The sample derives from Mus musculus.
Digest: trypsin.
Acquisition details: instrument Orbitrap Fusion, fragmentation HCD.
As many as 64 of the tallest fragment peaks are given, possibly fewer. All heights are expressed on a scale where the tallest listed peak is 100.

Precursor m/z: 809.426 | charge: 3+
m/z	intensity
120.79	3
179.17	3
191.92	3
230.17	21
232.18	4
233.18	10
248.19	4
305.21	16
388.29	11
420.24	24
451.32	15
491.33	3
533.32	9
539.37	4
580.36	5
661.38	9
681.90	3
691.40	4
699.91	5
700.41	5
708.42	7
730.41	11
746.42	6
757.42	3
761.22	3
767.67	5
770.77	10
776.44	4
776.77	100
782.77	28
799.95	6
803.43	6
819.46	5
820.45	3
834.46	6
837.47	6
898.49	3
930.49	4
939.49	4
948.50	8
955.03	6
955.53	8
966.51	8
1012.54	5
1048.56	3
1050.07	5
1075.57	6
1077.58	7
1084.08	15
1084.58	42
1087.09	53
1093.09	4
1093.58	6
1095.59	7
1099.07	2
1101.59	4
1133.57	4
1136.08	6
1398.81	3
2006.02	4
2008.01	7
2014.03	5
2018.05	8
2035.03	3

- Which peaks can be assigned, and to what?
  y1	451.32
y2	580.36
y3	708.42
y4	837.47
y5	966.51
y6	1398.81
y6 2+	699.91
y8 2+	799.95
b1	420.24
b2	533.32
b3	661.38
y3-NH3	691.40
y4-H2O	819.46
y5-H2O	948.50
y9-H3PO4 2+	834.46
y10-H3PO4 2+	898.49
y11-H3PO4 2+	955.03
b4-H3PO4	730.41
b6-H3PO4	930.49
b7-H3PO4 2+	681.90
b8-H3PO4 2+	746.42
b11-H3PO4 2+	939.49
p-H3PO4 3+	776.77
p-H2O 3+	803.43
whole tag	305.21
y6 2+ M+1	700.41
y11-H3PO4 2+ M+1	955.53

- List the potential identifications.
  [+304.2071]-DLQS[+79.9663]AEK[+304.2071]EEQEK[+304.2071], probability 99%

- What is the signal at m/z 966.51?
  It is y5 at m/z 966.51: the last 5 residues (EEQEK), charge 1+.

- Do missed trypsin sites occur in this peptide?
  missed=1; after K7.

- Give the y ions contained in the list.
  y1, y2, y3, y4, y5, y6 and y8.